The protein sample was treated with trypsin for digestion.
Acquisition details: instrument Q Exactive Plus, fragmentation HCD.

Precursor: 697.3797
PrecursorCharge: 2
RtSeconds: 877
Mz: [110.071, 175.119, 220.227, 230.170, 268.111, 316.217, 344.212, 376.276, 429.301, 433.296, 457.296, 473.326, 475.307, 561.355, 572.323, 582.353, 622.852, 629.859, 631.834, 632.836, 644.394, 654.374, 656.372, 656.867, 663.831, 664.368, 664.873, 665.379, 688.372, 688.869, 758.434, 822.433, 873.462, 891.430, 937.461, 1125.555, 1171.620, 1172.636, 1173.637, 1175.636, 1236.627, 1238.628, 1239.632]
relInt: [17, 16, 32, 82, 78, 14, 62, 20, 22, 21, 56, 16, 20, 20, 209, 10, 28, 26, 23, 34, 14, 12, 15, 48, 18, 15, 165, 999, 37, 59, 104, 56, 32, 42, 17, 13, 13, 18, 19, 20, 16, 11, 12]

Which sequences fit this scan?
[TMT6plex]-NLN[Deamidated]NM[Oxidation]QGK[TMT6plex], probability 0.99

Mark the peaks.
intact tag at 230.170; a1 at 316.217; b1 at 344.212; y1 at 376.276; a2 at 429.301; y2 at 433.296; b2 at 457.296; y3 at 561.355; b3 at 572.323; y4-CH4SO at 644.394; parent-CH4SO^2+ at 665.379; parent-H2O^2+ at 688.372; parent-NH3^2+ at 688.869; y5-CH4SO at 758.434; y5 at 822.433; y6-CH4SO at 873.462; y6 at 937.461

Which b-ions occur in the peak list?
b1, b2 and b3.